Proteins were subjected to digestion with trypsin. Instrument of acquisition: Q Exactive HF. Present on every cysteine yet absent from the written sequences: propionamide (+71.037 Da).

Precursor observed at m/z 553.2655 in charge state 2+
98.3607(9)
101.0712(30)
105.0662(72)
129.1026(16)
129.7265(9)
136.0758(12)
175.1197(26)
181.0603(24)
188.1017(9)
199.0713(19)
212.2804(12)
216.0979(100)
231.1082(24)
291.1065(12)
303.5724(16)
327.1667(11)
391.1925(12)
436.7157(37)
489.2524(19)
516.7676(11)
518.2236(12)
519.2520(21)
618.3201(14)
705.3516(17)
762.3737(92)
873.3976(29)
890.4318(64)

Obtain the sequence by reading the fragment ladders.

The precursor ion (m/z 553.2655, charge 2+) has a neutral mass of 1104.516 Da.

From the C-terminus, the y series, with water plus one proton (19.018) as its origin:
y1 175.1197: +156.1019 = R
y3 391.1925: +216.0728 = tentatively D + T, or E + S, order unknown
y4 519.2520: +128.0595 = Q
y5 618.3201: +99.0681 = V
y6 705.3516: +87.0315 = S
y7 762.3737: +57.0221 = G
y8 890.4318: +128.0581 = Q
From the last y ion up to MH+: 215.09 = tentatively N + T, or Q + S, order unknown

From these steps alone: [gap 215.09]QGSVQ[gap 216.0728]R.

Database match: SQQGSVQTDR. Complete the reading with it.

SQ weighs 215.091, for the gap of 215.09.
TD weighs 216.075, for the gap of 216.0728.
The peptide's calculated mass is 1104.516 Da.

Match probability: 99%
What each peak is:
- b2, 216.0979
- y7, 762.3737
- y8, 890.4318
- y8-H2O++, 436.7157
- immonium Q, 101.0712
- y8-NH3, 873.3976
- y1, 175.1197
- y4, 519.2520
- b2-NH3, 199.0713
- y6, 705.3516
- y5, 618.3201
- y3, 391.1925
- a2, 188.1017